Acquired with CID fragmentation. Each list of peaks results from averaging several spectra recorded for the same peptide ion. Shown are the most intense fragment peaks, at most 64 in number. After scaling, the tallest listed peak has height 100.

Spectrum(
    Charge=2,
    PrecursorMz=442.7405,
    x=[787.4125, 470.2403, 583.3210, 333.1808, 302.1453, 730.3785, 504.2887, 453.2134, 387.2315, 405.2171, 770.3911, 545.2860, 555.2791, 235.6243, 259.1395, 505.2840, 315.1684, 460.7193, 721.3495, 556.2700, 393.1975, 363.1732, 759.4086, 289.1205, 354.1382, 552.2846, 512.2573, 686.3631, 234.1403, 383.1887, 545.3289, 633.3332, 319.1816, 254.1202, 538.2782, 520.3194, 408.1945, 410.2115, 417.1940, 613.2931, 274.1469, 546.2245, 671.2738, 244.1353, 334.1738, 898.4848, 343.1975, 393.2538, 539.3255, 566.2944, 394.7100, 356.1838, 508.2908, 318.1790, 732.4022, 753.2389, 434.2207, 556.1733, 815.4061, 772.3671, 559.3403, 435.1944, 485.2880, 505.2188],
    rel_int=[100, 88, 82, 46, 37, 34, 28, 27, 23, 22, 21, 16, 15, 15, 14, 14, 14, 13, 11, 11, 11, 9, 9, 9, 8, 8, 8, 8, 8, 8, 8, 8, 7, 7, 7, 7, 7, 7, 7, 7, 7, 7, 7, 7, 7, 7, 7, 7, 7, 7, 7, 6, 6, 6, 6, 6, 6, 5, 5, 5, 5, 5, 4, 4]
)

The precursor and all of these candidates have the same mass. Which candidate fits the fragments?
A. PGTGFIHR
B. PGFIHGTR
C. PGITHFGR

Select B (PGFIHGTR). Number of matched b and y ions: 3 for A, 8 for B and 2 for C.

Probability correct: 99%
Explained peaks: y_7 = 787.41; y_4 = 470.24; y_5 = 583.32; y_3 = 333.18; b_3 = 302.15; y_6 = 730.38; y_4-NH3 = 453.21; y_7-NH3 = 770.39; y_4^2+ = 235.62; y_2-NH3 = 259.14; y_3-H2O = 315.17; b_5 = 552.28; a_3 = 274.15; y_5-NH3 = 566.29; internal GFI = 318.18; p-NH3^2+ = 434.22